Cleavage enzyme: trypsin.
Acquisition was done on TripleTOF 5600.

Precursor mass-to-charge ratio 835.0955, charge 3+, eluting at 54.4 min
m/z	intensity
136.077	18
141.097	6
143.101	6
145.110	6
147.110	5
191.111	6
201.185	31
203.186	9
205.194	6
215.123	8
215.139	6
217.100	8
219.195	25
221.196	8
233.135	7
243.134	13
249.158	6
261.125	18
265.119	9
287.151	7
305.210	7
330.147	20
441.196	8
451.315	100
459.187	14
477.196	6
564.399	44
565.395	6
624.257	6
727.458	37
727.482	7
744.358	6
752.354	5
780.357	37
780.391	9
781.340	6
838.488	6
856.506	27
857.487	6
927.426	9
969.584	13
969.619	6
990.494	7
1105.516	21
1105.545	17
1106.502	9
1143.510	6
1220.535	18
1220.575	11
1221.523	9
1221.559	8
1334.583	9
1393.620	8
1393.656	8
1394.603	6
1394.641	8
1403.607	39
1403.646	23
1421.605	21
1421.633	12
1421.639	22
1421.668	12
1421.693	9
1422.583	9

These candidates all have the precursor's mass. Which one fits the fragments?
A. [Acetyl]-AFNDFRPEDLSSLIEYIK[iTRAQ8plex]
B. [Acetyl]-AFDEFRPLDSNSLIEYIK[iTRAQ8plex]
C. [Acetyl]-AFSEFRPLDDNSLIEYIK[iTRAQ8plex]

The answer is [Acetyl]-AFSEFRPLDDNSLIEYIK[iTRAQ8plex], option C. Per candidate, the matched b and y ions number 8 for A, 9 for B and 14 for C.

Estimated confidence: 0.99
Peaks accounted for: imm. Y = 136.077 | internal IE-28 = 215.139 | internal IE = 243.134 | b2 = 261.125 | tag ion = 305.210 | b3-18 = 330.147 | internal PLDD = 441.196 | y1 = 451.315 | b4-18 = 459.187 | b4 = 477.196 | y2 = 564.399 | b5 = 624.257 | y3 = 727.458 | b6 = 780.357 | y4-18 = 838.488 | y4 = 856.506 | y5 = 969.584 | b8 = 990.494 | b9 = 1105.545 | b10 = 1220.575 | b11 = 1334.583 | b12-18 = 1403.607 | b12 = 1421.633